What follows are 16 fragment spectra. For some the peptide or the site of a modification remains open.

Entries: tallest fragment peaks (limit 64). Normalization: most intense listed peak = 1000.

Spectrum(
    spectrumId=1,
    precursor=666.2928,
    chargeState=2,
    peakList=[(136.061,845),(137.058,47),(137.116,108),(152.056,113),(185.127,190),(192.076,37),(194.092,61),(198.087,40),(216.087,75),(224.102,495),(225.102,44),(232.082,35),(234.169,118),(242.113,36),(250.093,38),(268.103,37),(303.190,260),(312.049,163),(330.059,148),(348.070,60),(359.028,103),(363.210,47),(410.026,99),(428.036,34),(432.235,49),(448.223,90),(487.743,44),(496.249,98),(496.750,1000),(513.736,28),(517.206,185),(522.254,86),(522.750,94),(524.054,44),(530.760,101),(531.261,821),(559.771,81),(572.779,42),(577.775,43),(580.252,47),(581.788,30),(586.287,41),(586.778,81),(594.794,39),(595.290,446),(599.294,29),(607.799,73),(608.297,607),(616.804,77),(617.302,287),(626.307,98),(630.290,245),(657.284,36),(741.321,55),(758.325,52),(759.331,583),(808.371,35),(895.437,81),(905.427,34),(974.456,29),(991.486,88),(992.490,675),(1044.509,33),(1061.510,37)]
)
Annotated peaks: 185.127 -> y1 | 234.169 -> PK(+8) internal | 242.113 -> b3-H3PO4 | 363.210 -> PK(+8)E internal | 448.223 -> y7(2+) | 487.743 -> y8-H2O(2+) | 496.750 -> y8(2+) | 517.206 -> y4 | 531.261 -> y9-H3PO4(2+) | 580.252 -> y9(2+) | 581.788 -> y10-H3PO4(2+) | 617.302 -> parent-H3PO4(2+) | 630.290 -> y5 | 657.284 -> parent-H2O(2+) | 741.321 -> y6-H2O | 759.331 -> y6 | 895.437 -> y7 | 992.490 -> y8 | 1061.510 -> y9-H3PO4
Leading candidate: ATS(ph)PK(+8)ELGC(cam)DR(+10) (0.99)

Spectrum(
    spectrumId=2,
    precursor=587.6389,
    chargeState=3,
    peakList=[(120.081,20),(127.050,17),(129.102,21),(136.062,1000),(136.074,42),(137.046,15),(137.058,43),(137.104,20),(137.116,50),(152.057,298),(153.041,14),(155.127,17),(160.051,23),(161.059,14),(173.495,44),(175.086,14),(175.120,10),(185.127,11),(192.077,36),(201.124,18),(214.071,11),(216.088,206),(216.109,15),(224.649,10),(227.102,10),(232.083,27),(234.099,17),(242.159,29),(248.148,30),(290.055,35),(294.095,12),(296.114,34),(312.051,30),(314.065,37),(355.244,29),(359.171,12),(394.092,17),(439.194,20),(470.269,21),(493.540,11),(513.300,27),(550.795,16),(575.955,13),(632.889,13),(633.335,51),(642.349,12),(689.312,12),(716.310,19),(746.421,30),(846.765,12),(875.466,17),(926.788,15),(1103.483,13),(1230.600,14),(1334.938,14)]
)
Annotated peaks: none
Leading candidate: no reliable match

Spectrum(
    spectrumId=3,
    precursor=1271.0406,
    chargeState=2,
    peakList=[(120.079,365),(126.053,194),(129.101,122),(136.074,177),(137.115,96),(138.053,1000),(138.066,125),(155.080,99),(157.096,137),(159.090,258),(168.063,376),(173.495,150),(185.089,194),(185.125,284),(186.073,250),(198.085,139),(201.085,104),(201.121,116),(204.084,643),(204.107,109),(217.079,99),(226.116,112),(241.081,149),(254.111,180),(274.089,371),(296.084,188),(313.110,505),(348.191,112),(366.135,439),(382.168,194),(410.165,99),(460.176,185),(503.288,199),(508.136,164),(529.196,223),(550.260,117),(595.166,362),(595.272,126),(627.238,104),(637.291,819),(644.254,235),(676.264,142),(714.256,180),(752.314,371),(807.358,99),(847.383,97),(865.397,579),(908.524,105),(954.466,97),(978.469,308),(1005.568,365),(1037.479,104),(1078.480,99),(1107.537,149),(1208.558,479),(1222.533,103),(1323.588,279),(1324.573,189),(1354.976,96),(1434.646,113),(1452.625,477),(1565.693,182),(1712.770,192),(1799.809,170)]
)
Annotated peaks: 120.079 -> imm F | 136.074 -> imm Y | 157.096 -> a2 | 185.089 -> b2 | 185.125 -> y1 | 217.079 -> DT internal | 254.111 -> b3-H3PO4 | 348.191 -> y2 | 382.168 -> b4-H3PO4 | 508.136 -> PS(ph)QD internal | 550.260 -> y4 | 595.166 -> b5 | 637.291 -> y5 | 644.254 -> b6-H3PO4 | 752.314 -> y6 | 847.383 -> y7-H2O | 865.397 -> y7 | 978.469 -> y8 | 1107.537 -> y9 | 1208.558 -> y10 | 1323.588 -> y11 | 1324.573 -> y11 M+1 | 1434.646 -> y12-H2O | 1452.625 -> y12 | 1565.693 -> y13 | 1712.770 -> y14 | 1799.809 -> y15
Leading candidate: SPS(ph)QDFSFIEDTEILDSAMYR(+10) (0.75); alternatively S(ph)PSQDFSFIEDTEILDSAMYR(+10) (0.20)
Same sequence; the site is what is uncertain.

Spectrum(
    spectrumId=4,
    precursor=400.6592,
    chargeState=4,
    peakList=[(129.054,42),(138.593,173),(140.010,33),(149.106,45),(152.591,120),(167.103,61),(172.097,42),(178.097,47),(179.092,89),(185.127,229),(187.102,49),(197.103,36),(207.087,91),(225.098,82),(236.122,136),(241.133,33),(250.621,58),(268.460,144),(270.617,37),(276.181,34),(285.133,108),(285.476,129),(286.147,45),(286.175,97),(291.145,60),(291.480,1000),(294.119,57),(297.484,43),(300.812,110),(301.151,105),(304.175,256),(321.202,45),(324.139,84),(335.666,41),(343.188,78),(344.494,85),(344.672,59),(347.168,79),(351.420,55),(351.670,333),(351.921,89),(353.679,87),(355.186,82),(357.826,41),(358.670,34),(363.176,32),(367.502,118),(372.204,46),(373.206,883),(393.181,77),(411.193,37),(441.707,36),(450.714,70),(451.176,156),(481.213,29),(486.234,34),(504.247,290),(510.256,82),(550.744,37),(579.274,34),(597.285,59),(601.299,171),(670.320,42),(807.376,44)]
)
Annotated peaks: 152.591 -> b2(2+) | 185.127 -> y1 | 276.181 -> a2 | 286.175 -> y2 | 301.151 -> y5(2+) | 304.175 -> b2 | 335.666 -> y6-H3PO4(2+) | 373.206 -> y3 | 451.176 -> b7-H3PO4(2+) | 486.234 -> y4-H2O | 504.247 -> y4 | 510.256 -> b4-H2O | 597.285 -> b5-H3PO4 | 601.299 -> y5 | 670.320 -> y6-H3PO4 | 807.376 -> y7-H3PO4
Leading candidate: R(+10)HSHS(ph)HS(ph)PMSTR(+10) (0.55); alternatively R(+10)HS(ph)HSHS(ph)PMSTR(+10) (0.45)
Same sequence; the site is what is uncertain.

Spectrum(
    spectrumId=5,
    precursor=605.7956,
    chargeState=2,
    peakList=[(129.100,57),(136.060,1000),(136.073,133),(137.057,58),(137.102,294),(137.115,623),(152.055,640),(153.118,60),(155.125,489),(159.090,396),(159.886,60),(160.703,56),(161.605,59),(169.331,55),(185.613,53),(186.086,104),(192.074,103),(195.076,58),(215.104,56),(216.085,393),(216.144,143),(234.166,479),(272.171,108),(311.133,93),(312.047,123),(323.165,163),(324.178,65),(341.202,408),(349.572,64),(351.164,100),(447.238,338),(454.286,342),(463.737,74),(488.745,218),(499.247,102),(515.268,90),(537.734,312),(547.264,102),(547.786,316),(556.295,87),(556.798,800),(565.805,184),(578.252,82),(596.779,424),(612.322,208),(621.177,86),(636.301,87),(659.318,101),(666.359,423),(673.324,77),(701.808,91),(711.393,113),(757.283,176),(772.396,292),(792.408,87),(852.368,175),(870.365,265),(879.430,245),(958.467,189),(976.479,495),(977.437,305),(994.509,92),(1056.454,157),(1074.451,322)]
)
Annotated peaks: 137.115 -> y1-H2O | 155.125 -> y1 | 159.090 -> imm W | 234.166 -> b2 | 324.178 -> y2-NH3 | 341.202 -> y2 | 447.238 -> b5-H3PO4 | 454.286 -> y3 | 488.745 -> y9-H3PO4(2+) | 537.734 -> y9(2+) | 556.798 -> parent-H3PO4(2+) | 596.779 -> parent-H2O(2+) | 621.177 -> PSGS(ph)PD internal | 659.318 -> b7-H3PO4 | 666.359 -> y5 | 757.283 -> b7 | 772.396 -> b8-H3PO4 | 792.408 -> y7-H3PO4 | 852.368 -> b8-H2O | 870.365 -> b8 | 879.430 -> y8-H3PO4 | 958.467 -> b9-H3PO4 | 976.479 -> y9-H3PO4 | 1056.454 -> b9 | 1074.451 -> y9
Leading candidate: K(+8)PSGS(ph)PDLWK(+8) (0.90); alternatively K(+8)PS(ph)GSPDLWK(+8) (0.05)
Same sequence; the site is what is uncertain.

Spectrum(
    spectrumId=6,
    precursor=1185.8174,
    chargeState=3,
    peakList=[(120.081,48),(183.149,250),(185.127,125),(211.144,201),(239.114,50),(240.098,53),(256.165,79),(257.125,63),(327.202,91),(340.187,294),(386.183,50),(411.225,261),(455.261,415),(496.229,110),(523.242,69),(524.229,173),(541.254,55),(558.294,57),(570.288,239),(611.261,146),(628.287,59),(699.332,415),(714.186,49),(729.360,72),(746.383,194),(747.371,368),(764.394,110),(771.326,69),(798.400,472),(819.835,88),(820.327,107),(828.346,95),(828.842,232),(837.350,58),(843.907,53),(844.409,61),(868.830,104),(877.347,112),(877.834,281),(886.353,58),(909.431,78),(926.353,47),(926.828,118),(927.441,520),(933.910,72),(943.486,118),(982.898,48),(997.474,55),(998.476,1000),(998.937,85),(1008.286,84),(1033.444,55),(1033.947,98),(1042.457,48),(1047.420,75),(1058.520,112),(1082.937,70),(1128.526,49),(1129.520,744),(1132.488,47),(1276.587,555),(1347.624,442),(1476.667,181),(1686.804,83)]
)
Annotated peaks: 120.081 -> imm F | 183.149 -> PL-CO internal | 185.127 -> y1 | 211.144 -> PL internal | 239.114 -> b2-H2O | 240.098 -> b2-NH3 | 256.165 -> y2 | 257.125 -> b2 | 327.202 -> y3 | 340.187 -> PLE internal | 386.183 -> b3-H2O | 411.225 -> PLEA internal | 455.261 -> y4 | 523.242 -> b4-H2O | 524.229 -> b4-NH3 | 541.254 -> b4 | 558.294 -> PLEAF internal | 570.288 -> y5 | 611.261 -> b5-NH3 | 628.287 -> b5 | 699.332 -> y6 | 746.383 -> b6-H2O | 747.371 -> b6-NH3 | 764.394 -> b6 | 798.400 -> y7 | 843.907 -> y15(2+) | 844.409 -> y15(2+) M+1 | 909.431 -> y8-H2O | 927.441 -> y8 | 943.486 -> b8-NH3 | 998.476 -> y9 | 1058.520 -> b9-NH3 | 1129.520 -> y10 | 1276.587 -> y11 | 1347.624 -> y12 | 1476.667 -> y13 | 1686.804 -> y15
Leading candidate: QQFHSK(+8)PVDS(ph)DS(ph)DDDPLEAFMAEVEDQAAR(+10) (0.99)

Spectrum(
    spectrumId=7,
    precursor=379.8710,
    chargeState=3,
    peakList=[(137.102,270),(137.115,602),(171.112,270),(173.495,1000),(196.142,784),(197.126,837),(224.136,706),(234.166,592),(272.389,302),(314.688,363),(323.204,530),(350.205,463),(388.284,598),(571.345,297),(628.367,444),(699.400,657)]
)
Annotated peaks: none
Leading candidate: none found

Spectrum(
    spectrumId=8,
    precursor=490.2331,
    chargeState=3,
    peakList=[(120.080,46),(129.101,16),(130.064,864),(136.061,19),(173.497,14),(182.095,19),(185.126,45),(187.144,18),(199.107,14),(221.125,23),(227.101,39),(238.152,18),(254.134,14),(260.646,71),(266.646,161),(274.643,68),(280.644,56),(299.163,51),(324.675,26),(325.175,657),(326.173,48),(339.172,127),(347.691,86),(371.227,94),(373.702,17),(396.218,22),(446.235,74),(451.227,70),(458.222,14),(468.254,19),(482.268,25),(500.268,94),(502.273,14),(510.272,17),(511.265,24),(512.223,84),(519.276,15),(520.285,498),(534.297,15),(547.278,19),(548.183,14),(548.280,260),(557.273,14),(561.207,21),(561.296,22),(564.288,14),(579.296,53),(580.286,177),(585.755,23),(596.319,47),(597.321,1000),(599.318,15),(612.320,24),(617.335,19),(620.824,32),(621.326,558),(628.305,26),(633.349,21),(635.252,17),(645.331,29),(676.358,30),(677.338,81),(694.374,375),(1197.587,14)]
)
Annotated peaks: 185.126 -> y1 | 199.107 -> PE-CO internal | 221.125 -> b2-NH3 | 227.101 -> PE internal | 238.152 -> b2 | 299.163 -> y5(2+) | 326.173 -> PEV internal | 339.172 -> b6-H3PO4(2+) | 347.691 -> y6(2+) | 371.227 -> y3 | 396.218 -> y7(2+) | 500.268 -> y4 | 511.265 -> b4 | 548.183 -> WS(ph)PP internal | 580.286 -> b5-H3PO4 | 597.321 -> y5 | 676.358 -> y6-H2O | 677.338 -> b6-H3PO4 | 694.374 -> y6
Leading candidate: AR(+10)SWS(ph)PPPEVSR(+10) (0.98)

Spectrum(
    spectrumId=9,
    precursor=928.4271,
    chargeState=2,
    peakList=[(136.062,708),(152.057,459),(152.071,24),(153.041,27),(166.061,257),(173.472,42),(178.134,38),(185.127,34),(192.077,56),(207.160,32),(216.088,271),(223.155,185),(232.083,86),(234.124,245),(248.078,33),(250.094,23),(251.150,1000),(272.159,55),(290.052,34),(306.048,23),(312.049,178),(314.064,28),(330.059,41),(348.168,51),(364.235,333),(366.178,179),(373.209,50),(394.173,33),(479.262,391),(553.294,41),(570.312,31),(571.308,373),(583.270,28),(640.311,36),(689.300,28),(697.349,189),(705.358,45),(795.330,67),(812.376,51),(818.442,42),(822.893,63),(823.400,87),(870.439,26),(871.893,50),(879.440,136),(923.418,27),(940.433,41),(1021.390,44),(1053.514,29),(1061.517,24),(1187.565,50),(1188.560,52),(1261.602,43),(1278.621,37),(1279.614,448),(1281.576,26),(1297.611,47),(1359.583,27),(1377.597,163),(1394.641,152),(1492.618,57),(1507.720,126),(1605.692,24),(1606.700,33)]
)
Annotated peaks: 185.127 -> y1 | 223.155 -> a2 | 251.150 -> b2 | 272.159 -> y2 | 364.235 -> b3 | 366.178 -> HID internal | 373.209 -> y3 | 479.262 -> b4 | 553.294 -> y5-H2O | 571.308 -> y5 | 583.270 -> PEIQD internal | 689.300 -> y12(2+) | 697.349 -> y7-H3PO4 | 705.358 -> b6 | 795.330 -> y7 | 812.376 -> y8-H3PO4 | 818.442 -> b7 | 822.893 -> y15-H3PO4(2+) | 823.400 -> y15-H3PO4(2+) M+1 | 871.893 -> y15(2+) | 879.440 -> parent-H3PO4(2+) | 940.433 -> y9-H3PO4 | 1021.390 -> y9-NH3 | 1053.514 -> y10-H3PO4 | 1187.565 -> b11-H3PO4 | 1188.560 -> b11-H3PO4 M+1 | 1279.614 -> y12-H3PO4 | 1359.583 -> y12-H2O | 1377.597 -> y12 | 1394.641 -> y13-H3PO4 | 1492.618 -> y13 | 1507.720 -> y14-H3PO4 | 1605.692 -> y14 | 1606.700 -> y14 M+1
Leading candidate: IHIDPEIQDGS(ph)PTTSR(+10) (0.99)

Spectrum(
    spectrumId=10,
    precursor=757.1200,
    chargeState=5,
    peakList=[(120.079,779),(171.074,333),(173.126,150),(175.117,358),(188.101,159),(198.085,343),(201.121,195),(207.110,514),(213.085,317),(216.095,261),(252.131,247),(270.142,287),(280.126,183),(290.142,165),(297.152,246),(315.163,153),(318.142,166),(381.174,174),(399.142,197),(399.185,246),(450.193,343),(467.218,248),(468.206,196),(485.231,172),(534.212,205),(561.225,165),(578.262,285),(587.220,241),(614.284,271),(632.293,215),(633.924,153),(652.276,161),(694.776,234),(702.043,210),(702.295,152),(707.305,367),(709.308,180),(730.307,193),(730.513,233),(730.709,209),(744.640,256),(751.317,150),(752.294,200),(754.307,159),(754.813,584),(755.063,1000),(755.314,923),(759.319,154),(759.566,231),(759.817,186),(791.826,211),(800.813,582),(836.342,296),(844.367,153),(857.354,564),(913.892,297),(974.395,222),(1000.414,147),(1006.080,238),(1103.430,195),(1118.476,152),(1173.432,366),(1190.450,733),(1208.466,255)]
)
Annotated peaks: none
Leading candidate: unknown

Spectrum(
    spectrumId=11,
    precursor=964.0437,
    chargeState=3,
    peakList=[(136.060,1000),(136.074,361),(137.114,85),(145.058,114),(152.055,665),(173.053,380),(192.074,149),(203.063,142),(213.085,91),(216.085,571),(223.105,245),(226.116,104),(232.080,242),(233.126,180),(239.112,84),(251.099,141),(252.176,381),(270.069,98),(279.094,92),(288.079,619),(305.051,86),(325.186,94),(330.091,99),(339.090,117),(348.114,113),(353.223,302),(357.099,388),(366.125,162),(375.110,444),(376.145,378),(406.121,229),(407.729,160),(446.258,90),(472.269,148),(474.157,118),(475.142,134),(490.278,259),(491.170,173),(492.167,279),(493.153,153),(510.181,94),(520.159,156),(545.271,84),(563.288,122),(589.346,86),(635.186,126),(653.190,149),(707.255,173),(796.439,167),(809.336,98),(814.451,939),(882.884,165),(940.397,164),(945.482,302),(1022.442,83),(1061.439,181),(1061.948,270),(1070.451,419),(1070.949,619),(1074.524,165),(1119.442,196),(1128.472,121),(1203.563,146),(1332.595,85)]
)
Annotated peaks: 136.074 -> imm Y | 137.114 -> y1-H2O | 145.058 -> a2 | 173.053 -> b2 | 203.063 -> DS internal | 213.085 -> DP internal | 223.105 -> SY-CO internal | 226.116 -> PQ internal | 239.112 -> HT internal | 251.099 -> SY internal | 252.176 -> y2 | 270.069 -> b3-H2O | 279.094 -> YD internal | 288.079 -> b3 | 325.186 -> PQV internal | 348.114 -> DSY-H2O internal | 353.223 -> y3 | 357.099 -> b4-H2O | 366.125 -> DSY internal | 375.110 -> b4 | 376.145 -> YDP internal | 407.729 -> y7(2+) | 472.269 -> y4-H2O | 490.278 -> y4 | 491.170 -> DPYD internal | 520.159 -> b5-H2O | 563.288 -> PQVHT internal | 589.346 -> y5 | 635.186 -> b6-H2O | 653.190 -> b6 | 796.439 -> y7-H2O | 809.336 -> y14-H3PO4(2+) | 814.451 -> y7 | 882.884 -> y15-H3PO4(2+) | 940.397 -> y16-H3PO4(2+) | 945.482 -> y8 | 1070.451 -> y18-H3PO4(2+) | 1070.949 -> y18-H3PO4(2+) M+1 | 1074.524 -> y9 | 1119.442 -> y18(2+) | 1203.563 -> y10 | 1332.595 -> y11
Leading candidate: DGDSYDPYDFS(ph)DTEEEMPQVHTPK(+8) (0.85); alternatively DGDSYDPYDFSDT(ph)EEEMPQVHTPK(+8) (0.10)
Same sequence; the site is what is uncertain.

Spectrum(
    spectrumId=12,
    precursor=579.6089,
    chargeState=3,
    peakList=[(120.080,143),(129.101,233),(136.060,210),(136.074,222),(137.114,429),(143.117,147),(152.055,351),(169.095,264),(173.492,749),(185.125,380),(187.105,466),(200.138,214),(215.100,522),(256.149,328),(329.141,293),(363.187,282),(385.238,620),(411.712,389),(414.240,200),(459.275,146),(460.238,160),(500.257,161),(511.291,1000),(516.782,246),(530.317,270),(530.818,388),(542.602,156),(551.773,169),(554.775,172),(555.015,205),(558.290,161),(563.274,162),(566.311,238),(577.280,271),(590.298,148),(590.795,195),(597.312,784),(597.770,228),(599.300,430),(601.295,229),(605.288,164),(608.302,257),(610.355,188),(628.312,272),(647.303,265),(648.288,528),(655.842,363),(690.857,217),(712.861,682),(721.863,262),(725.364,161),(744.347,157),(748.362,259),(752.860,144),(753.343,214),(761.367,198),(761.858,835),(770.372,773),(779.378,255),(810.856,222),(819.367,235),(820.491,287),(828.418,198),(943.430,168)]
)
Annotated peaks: 136.074 -> imm Y | 185.125 -> y1 | 187.105 -> a2 | 215.100 -> b2 | 329.141 -> b3 | 385.238 -> y3 | 500.257 -> y4 | 597.312 -> y5 | 597.770 -> y9(2+) | 599.300 -> y10-H3PO4(2+) | 648.288 -> y10(2+) | 655.842 -> y11-H3PO4(2+) | 712.861 -> y12-H3PO4(2+) | 753.343 -> y12-NH3(2+) | 761.858 -> y12(2+) | 770.372 -> y13-H3PO4(2+) | 810.856 -> y13-NH3(2+) | 819.367 -> y13(2+)
Leading candidate: VDNLTYR(+10)TS(ph)PDSLR(+10) (0.90); alternatively VDNLTYR(+10)T(ph)SPDSLR(+10) (0.05)
Same sequence; the site is what is uncertain.

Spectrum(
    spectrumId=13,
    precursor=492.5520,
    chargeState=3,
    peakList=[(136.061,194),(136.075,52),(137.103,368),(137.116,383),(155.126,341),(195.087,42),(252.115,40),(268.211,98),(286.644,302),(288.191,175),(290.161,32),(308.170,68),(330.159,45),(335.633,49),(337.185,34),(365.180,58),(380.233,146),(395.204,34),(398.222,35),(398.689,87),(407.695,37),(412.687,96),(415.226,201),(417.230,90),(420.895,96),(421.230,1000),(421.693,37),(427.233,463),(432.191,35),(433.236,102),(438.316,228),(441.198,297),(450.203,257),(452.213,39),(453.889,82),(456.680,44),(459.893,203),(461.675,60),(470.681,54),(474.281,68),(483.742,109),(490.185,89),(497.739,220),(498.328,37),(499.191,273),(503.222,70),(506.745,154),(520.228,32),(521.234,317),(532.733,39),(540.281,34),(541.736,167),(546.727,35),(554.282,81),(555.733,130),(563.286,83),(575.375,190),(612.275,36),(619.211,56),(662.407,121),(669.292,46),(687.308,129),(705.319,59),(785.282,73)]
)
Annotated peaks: 137.116 -> y1-H2O | 155.126 -> y1 | 268.211 -> y2 | 288.191 -> y5(2+) | 308.170 -> HGL internal | 365.180 -> b3-H3PO4 | 380.233 -> y7(2+) | 395.204 -> SHGL internal | 438.316 -> y4 | 452.213 -> b4-H3PO4 | 459.893 -> parent-H3PO4(3+) | 470.681 -> b8-H3PO4(2+) | 499.191 -> b9-H3PO4(2+) | 555.733 -> b10-H3PO4(2+) | 575.375 -> y5 | 612.275 -> b11-H3PO4(2+) | 619.211 -> b5-H3PO4 | 662.407 -> y6
Leading candidate: S(ph)R(+10)ESS(ph)PSHGLLK(+8) (0.75); alternatively SR(+10)ES(ph)S(ph)PSHGLLK(+8) (0.15); alternatively S(ph)R(+10)ES(ph)SPSHGLLK(+8) (0.05)
Same sequence; the site is what is uncertain.

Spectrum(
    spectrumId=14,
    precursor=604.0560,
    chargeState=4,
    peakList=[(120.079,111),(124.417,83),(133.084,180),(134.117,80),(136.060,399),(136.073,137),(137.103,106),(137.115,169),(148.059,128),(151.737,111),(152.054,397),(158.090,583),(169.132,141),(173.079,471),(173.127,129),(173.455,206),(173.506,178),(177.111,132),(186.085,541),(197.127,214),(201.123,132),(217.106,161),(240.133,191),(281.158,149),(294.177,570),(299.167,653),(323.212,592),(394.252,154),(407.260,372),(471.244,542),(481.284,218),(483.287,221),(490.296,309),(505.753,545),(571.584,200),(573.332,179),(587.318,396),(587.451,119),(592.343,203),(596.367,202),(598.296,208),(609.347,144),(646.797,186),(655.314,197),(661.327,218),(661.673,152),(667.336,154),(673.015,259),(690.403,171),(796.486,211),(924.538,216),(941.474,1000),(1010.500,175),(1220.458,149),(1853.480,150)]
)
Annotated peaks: none
Leading candidate: not identified

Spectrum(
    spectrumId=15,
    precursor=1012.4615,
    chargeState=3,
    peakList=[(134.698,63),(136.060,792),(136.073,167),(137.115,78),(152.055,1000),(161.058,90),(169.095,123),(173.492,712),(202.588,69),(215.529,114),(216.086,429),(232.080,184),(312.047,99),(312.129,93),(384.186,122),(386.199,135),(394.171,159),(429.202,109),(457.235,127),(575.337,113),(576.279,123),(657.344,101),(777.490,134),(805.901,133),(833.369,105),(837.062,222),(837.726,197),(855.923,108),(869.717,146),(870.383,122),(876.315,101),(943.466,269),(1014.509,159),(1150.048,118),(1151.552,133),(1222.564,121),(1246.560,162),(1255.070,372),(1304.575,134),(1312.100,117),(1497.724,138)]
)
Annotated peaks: none
Leading candidate: no confident match

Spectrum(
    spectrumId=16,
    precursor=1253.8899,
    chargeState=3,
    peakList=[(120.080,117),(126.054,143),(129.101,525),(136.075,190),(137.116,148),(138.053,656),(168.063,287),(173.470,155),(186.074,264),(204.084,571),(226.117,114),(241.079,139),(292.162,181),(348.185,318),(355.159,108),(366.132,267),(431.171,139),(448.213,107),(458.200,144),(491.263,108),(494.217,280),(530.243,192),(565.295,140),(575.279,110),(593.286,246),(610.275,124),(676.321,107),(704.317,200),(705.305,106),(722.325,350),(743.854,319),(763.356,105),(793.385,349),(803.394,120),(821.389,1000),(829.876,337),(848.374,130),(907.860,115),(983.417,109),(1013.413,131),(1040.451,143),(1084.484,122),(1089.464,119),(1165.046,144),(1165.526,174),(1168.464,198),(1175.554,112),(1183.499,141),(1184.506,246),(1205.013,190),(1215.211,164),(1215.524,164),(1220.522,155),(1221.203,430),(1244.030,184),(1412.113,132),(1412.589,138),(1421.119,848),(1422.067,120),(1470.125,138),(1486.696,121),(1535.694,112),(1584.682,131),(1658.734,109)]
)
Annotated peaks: none
Leading candidate: no reliable match

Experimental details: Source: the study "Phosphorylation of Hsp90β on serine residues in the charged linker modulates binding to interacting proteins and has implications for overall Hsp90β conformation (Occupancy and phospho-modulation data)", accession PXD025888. Source organism: Homo sapiens. Instrument for these spectra: Orbitrap Fusion.